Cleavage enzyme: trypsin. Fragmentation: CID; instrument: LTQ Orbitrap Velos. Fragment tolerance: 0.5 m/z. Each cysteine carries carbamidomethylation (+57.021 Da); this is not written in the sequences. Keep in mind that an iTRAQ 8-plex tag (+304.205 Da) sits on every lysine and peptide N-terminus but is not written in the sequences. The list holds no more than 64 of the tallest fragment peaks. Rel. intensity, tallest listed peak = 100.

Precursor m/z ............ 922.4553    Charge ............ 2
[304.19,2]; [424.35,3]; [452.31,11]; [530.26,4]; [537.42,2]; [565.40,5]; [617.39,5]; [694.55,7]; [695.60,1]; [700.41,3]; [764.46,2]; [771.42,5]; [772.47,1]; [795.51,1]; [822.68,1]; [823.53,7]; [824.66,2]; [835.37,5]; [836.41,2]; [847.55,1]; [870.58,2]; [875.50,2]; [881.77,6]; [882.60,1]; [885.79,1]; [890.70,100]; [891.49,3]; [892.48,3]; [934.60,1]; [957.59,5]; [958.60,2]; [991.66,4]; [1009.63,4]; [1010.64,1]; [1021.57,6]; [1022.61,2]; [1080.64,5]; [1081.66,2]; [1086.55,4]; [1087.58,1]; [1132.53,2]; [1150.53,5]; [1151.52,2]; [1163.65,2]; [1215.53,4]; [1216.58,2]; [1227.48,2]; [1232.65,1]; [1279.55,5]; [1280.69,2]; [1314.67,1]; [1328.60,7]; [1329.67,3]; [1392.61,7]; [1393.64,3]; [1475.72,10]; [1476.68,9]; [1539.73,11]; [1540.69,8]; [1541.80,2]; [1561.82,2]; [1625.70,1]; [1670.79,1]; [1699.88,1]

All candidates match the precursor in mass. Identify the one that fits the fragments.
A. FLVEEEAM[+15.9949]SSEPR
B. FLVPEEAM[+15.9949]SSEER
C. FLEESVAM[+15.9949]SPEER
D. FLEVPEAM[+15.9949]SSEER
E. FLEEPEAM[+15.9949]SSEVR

C, that is, FLEESVAM[+15.9949]SPEER.

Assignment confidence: 0.99
Ion assignments: {"y2": 304.19, "a1": 424.35, "b1": 452.31, "y4": 530.26, "a2": 537.42, "b2": 565.40, "y5": 617.39, "b3": 694.55, "b3 iso1": 695.60, "b4": 823.53, "b4 iso1": 824.66, "y7": 835.37, "y7 iso1": 836.41, "b5-18": 892.48, "b6-18": 991.66, "b6": 1009.63, "b6 iso1": 1010.64, "y9": 1021.57, "y9 iso1": 1022.61, "b7": 1080.64, "b7 iso1": 1081.66, "y10-18": 1132.53, "y10": 1150.53, "y10 iso1": 1151.52, "y11": 1279.55, "y11 iso1": 1280.69, "b9": 1314.67, "y12": 1392.61}